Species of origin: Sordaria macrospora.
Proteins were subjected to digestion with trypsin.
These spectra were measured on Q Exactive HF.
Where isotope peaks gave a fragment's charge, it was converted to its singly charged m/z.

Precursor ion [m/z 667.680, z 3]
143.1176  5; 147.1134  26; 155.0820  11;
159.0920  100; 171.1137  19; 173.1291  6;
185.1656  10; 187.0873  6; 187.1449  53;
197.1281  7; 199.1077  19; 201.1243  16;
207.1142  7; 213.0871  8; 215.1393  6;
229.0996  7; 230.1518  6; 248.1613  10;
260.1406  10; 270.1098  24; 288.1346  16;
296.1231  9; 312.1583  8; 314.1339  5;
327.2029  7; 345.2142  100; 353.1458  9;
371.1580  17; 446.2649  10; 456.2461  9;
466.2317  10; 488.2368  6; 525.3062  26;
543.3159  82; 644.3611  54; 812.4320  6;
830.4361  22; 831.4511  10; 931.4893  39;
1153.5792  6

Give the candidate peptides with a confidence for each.
GPDTITSGLEVTWTPTPTK
Probability: 0.99
Lower-ranked matches: nothing close

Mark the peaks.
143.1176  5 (internal GL-CO); 147.1134  26 (y1+); 155.0820  11 (b2+);
159.0920  100 (immonium W); 171.1137  19 (internal GL); 173.1291  6 (internal VT-CO);
185.1656  10 (n/a); 187.0873  6 (n/a); 187.1449  53 (internal TI-CO);
197.1281  7 (internal TI-H2O); 199.1077  19 (internal TP); 201.1243  16 (internal VT);
207.1142  7 (n/a); 213.0871  8 (internal PD); 215.1393  6 (internal TI);
229.0996  7 (n/a); 230.1518  6 (y2-H2O+); 248.1613  10 (y2+);
260.1406  10 (internal TW-CO); 270.1098  24 (b3+); 288.1346  16 (internal TW);
296.1231  9 (internal PDT-H2O); 312.1583  8 (n/a); 314.1339  5 (internal PDT);
327.2029  7 (y3-H2O+); 345.2142  100 (y3+); 353.1458  9 (b4-H2O+);
371.1580  17 (b4+); 446.2649  10 (y4+); 456.2461  9 (n/a);
466.2317  10 (b5-H2O+); 488.2368  6 (n/a); 525.3062  26 (y5-H2O+);
543.3159  82 (y5+); 644.3611  54 (y6+); 812.4320  6 (y7-H2O+);
830.4361  22 (y7+); 831.4511  10 (n/a); 931.4893  39 (y8+);
1153.5792  6 (b12-H2O+)

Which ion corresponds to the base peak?
m/z 159.0920 is due to immonium W, that is, the immonium ion of tryptophan.

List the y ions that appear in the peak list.
y1, y2, y3, y4, y5, y6, y7 and y8.

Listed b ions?
b2, b3 and b4.